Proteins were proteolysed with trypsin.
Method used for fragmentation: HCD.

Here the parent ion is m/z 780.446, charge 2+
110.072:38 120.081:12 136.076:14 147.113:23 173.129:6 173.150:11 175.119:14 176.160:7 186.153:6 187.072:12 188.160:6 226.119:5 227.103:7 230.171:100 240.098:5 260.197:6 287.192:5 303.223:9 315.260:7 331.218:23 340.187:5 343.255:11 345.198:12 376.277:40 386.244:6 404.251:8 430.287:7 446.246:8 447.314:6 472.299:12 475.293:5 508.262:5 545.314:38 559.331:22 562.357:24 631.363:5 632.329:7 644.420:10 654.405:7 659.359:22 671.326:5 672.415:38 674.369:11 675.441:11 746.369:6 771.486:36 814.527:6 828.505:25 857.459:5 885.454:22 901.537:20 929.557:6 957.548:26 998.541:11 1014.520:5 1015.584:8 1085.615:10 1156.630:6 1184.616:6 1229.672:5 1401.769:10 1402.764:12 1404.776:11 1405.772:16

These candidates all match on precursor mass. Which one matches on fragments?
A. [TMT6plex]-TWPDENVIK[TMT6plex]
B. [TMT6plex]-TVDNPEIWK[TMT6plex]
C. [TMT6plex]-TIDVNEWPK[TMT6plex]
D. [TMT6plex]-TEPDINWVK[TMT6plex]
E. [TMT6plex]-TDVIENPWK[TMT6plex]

[TMT6plex]-TVDNPEIWK[TMT6plex] (B). Matches (b and y ions) = 4 for A, 13 for B, 5 for C, 4 for D and 9 for E.

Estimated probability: 0.99
Annotated peaks: [(230.171, "whole tag"), (376.277, "y1"), (545.314, "b3"), (562.357, "y2"), (331.218, "b1"), (659.359, "b4"), (885.454, "b6"), (901.537, "y5"), (998.541, "b7"), (675.441, "y3"), (303.223, "a1"), (1015.584, "y6"), (430.287, "b2"), (1156.630, "a8"), (1184.616, "b8"), (857.459, "a6"), (631.363, "a4"), (340.187, "internal PEI"), (1229.672, "y8")]